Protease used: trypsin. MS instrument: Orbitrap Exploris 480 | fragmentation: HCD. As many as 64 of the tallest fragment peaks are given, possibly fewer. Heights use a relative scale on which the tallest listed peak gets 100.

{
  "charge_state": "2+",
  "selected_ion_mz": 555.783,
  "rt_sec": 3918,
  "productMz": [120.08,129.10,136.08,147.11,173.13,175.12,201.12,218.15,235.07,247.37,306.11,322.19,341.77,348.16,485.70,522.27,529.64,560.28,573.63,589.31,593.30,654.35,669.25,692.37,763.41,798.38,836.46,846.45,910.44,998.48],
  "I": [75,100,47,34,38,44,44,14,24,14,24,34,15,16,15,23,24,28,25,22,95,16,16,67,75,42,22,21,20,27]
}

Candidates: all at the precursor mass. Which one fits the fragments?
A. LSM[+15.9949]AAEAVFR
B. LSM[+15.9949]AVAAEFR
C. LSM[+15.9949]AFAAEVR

LSM[+15.9949]AVAAEFR (B). Counting the matched b and y ions gives 7 for A, 9 for B and 6 for C.

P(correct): 99%
Annotation: 120.08 = Imm-F | 173.13 = a2 | 175.12 = y1 | 201.12 = b2 | 235.07 = internal SM[+15.9949] | 306.11 = internal SM[+15.9949]A | 322.19 = y2 | 348.16 = b3 | 522.27 = y4 | 593.30 = y5 | 692.37 = y6 | 763.41 = y7 | 846.45 = y8-64 | 910.44 = y8